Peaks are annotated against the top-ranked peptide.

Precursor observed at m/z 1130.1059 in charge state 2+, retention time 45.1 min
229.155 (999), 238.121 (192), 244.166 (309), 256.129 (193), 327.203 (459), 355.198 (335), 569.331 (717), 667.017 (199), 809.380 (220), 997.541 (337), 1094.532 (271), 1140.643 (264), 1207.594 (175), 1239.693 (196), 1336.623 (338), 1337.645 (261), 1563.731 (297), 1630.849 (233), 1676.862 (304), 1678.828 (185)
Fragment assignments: {"229.155": "y2", "1336.623": "b12", "355.198": "PTGV internal", "1676.862": "b15", "1094.532": "b10", "809.380": "b7", "256.129": "PTG internal", "238.121": "PTG-H2O internal", "1207.594": "b11"}
Best hit: HLDNLSEADVLELNIPTGVPL
ID confidence: 0.90
PTMs: none
Formula: C100H163N25O34
Cleavages seen: 6 of 20
Precursor neutral mass: 2258.197 Da
Termini: one end was not made by the enzyme
Stretches of unproven order: H1-E7, A8-V10, L13-I15, P16-V19, P20-L21

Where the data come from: Sample details: organism: Plasmodium falciparum; strain: NF54; extract: streptavidin pull-down of biotinylated proteins; method: nanoLC-MS/MS Orbitrap Exploris 480 DDA positive mode. Proteins were proteolysed with trypsin. These are HCD spectra.